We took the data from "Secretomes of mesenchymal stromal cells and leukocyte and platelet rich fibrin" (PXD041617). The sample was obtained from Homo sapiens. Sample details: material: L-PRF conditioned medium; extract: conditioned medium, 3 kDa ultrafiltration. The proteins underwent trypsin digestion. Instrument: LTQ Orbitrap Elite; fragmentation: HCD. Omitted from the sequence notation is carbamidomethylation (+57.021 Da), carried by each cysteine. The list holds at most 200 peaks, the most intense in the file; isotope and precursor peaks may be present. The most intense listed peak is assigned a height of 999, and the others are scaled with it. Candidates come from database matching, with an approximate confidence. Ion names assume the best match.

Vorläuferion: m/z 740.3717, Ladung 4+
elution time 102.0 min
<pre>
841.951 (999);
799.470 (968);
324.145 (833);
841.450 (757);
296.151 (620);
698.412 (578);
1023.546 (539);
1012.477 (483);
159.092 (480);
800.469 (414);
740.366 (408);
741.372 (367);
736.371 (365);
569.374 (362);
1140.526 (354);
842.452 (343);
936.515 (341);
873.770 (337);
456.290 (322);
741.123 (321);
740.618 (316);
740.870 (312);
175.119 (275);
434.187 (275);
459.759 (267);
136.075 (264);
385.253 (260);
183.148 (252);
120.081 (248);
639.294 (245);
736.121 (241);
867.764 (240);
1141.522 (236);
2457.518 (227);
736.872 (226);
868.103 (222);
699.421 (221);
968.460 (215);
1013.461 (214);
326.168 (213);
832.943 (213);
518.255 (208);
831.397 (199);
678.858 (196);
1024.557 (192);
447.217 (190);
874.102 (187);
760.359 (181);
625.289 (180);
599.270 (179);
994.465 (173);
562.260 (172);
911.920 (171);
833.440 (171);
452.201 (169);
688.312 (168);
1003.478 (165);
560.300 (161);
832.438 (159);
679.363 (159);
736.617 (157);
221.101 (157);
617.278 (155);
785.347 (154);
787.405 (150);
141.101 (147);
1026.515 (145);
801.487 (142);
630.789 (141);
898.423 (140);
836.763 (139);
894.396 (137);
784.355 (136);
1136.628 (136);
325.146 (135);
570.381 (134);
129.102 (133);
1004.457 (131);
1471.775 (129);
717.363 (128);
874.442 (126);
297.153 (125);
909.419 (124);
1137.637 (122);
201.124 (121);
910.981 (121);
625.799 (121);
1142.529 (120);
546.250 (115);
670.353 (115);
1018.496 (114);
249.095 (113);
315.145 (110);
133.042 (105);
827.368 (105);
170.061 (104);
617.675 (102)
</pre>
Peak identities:
| m/z | ion |
|---|---|
| 175.119 | y1+ +R |
| 385.253 | y3+ +PL |
| 456.290 | y4+ +A |
| 569.374 | y5+ +L |
| 698.412 | y6+ +E |
| 799.470 | y7+ +T |
| 936.515 | y8+ +H |
| 1023.546 | y9+ +S |
| 1136.628 | y10+ +L |
| 678.858 | y12++ +GY |
| 1471.775 | y13+ +D |
| 736.371 | y13++ |
| 841.450 | y15++ +PI |
| 787.405 | y21+++ |
| 324.145 | b2+ +HW |
| 452.201 | b3+ +Q |
| 599.270 | b4+ +F |
| 784.355 | b6+ +GQ |
| 1012.477 | b8+ +LD |
| 1140.526 | b9+ +Q |
| 639.294 | b10++ +H |
| 911.920 | b15++ |
| 968.460 | b16++ +L |
| 459.759 | y8-H2O++ |
| 560.300 | y10-NH3++ |
| 670.353 | y12-NH3++ |
| 832.438 | y15-H2O++ |
| 832.943 | y15-NH3++ |
| 434.187 | b3-H2O+ |
| 994.465 | b8-H2O+ |
| 562.260 | b9-NH3++ |
| 630.789 | b10-NH3++ |
| 1003.478 | b17-NH3++ |
| 296.151 | a2+ |
| 736.121 | p-NH3++++ |
| 740.366 | p++++ |
| 201.124 | int. LS |
| 315.145 | int. WQ |
| 326.168 | int. PID |
| 120.081 | imm(F) |
| 136.075 | imm(Y) |
| 159.092 | imm(W) |
| 297.153 | a2+ 13C |
| 325.146 | b2+ 13C |
| 570.381 | y5+ 13C |
| 679.363 | y12++ 13C |
| 699.421 | y6+ 13C |
| 736.872 | y13++ 13C |
| 740.618 | p++++ 13C |
| 740.870 | p++++ 13C2 |
| 741.123 | p++++ 13C3 |
| 800.469 | y7+ 13C |
| 833.440 | y15-NH3++ 13C |
| 841.951 | y15++ 13C |
| 842.452 | y15++ 13C2 |
| 1024.557 | y9+ 13C |
| 1137.637 | y10+ 13C |
| 1141.522 | b9+ 13C |
| 1142.529 | b9+ 13C2 |
Putative IDs: {"HWQFGQLDQHPIDGYLSHTELAPLR": 0.99}
PTMs: none; Backbone bonds with an ion: 18 of 24; From protein: SPARC (SPARC, P09486); Measured neutral mass: 2957.458 Da; Termini: one end was not made by the enzyme; Order not fixed by the main ion series: H1-W2, G5-Q6, L7-D8, P11-I12, G14-Y15, P23-L24